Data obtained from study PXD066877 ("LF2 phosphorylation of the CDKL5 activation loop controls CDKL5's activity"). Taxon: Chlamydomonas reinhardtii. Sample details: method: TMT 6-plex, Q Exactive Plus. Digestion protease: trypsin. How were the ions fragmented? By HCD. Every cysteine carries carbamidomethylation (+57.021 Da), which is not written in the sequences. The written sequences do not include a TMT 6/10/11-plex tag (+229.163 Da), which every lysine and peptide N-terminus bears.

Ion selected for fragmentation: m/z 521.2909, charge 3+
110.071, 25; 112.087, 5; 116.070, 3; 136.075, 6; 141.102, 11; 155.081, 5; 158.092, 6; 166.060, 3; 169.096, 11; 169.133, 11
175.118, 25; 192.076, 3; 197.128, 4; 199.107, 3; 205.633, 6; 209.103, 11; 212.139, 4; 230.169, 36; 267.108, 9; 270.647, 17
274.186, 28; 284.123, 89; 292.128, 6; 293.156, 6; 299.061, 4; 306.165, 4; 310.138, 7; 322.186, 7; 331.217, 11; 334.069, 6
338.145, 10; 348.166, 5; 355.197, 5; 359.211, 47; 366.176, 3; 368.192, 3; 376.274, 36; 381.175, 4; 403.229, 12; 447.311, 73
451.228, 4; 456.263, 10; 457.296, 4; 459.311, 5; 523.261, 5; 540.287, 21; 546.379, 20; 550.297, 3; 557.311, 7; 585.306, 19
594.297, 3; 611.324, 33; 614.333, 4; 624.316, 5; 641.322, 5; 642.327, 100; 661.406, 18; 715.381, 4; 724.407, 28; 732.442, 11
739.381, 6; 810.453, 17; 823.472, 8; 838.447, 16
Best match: EPEGPVLAHEVR
Confidence in the match: confident, 99%
Chemical formula: C66[13C]4H113N18[15N]O21
Error: +2.9 ppm
Share of listed intensity explained: 71%
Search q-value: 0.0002
Explained peaks:
110.071, 25 (immonium H); 112.087, 5 (immonium R-NH3); 116.070, 3 (none); 136.075, 6 (none); 141.102, 11 (none); 155.081, 5 (internal-GP); 158.092, 6 (y1-NH3); 166.060, 3 (none); 169.096, 11 (none); 169.133, 11 (internal-PV-CO)
175.118, 25 (y1); 192.076, 3 (none); 197.128, 4 (internal-PV); 199.107, 3 (none); 205.633, 6 (none); 209.103, 11 (internal-AH); 212.139, 4 (none); 230.169, 36 (cleaved tag); 267.108, 9 (internal-HE); 270.647, 17 (y4++)
274.186, 28 (y2); 284.123, 89 (internal-PEG); 292.128, 6 (none); 293.156, 6 (none); 299.061, 4 (none); 306.165, 4 (y5++); 310.138, 7 (none); 322.186, 7 (internal-LAH); 331.217, 11 (a1); 334.069, 6 (none)
338.145, 10 (internal-AHE); 348.166, 5 (internal-HEV-H2O); 355.197, 5 (none); 359.211, 47 (b1); 366.176, 3 (internal-HEV); 368.192, 3 (none); 376.274, 36 (none); 381.175, 4 (internal-PEGP); 403.229, 12 (y3); 447.311, 73 (none)
451.228, 4 (internal-LAHE); 456.263, 10 (b2); 457.296, 4 (none); 459.311, 5 (none); 523.261, 5 (y4-NH3); 540.287, 21 (y4); 546.379, 20 (none); 550.297, 3 (none); 557.311, 7 (a3); 585.306, 19 (b3)
594.297, 3 (y5-NH3); 611.324, 33 (y5); 614.333, 4 (a4); 624.316, 5 (b4-H2O); 641.322, 5 (none); 642.327, 100 (b4); 661.406, 18 (none); 715.381, 4 (none); 724.407, 28 (y6); 732.442, 11 (none)
739.381, 6 (b5); 810.453, 17 (a6); 823.472, 8 (y7); 838.447, 16 (b6)